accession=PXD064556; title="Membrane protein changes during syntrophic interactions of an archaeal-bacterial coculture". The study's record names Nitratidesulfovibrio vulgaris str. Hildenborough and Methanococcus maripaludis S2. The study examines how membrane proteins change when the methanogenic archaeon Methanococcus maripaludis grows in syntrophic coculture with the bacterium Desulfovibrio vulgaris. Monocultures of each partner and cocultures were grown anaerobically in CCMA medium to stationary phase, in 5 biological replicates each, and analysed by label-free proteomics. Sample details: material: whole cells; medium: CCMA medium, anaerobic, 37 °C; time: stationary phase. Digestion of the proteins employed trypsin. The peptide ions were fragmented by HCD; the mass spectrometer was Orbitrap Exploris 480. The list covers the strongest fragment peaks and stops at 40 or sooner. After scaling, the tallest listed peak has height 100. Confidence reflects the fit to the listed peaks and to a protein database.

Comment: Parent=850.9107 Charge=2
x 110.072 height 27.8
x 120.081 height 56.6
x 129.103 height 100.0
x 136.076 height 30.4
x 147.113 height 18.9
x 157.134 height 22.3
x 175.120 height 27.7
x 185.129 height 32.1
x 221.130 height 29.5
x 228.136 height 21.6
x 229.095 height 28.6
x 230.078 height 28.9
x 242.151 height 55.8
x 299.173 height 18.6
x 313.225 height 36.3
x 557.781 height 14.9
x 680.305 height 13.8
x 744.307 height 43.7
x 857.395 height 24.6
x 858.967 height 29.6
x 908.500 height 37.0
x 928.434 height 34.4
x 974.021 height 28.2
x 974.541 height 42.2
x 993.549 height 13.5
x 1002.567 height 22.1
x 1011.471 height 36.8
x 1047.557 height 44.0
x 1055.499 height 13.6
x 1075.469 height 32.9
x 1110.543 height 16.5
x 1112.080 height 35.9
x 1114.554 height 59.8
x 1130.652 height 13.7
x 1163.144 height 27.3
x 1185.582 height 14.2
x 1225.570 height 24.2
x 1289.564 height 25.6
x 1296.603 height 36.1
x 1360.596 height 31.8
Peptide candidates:
- IAGVADVM[Oxidation]ALGMDM[Oxidation]FK [tentative, 50%]
- IAGVADVM[Oxidation]ALGM[Oxidation]DMFK [tentative, 45%]
These differ only in where the modification sits.
From protein: inorganic diphosphatase (ppaC, Q72BJ9)
Species: Nitratidesulfovibrio vulgaris
Peak assignments (first sequence):
120.081 → imm F
129.103 → y1-H2O
147.113 → y1
157.134 → a2
185.129 → b2
228.136 → internal-AGV
242.151 → b3
299.173 → internal-AGVA
744.307 → y6
857.395 → y7
928.434 → y8
1011.471 → y9-CH4SO
1075.469 → y9
1110.543 → y10-CH4SO
1225.570 → y11-CH4SO
1289.564 → y11
1296.603 → y12-CH4SO
1360.596 → y12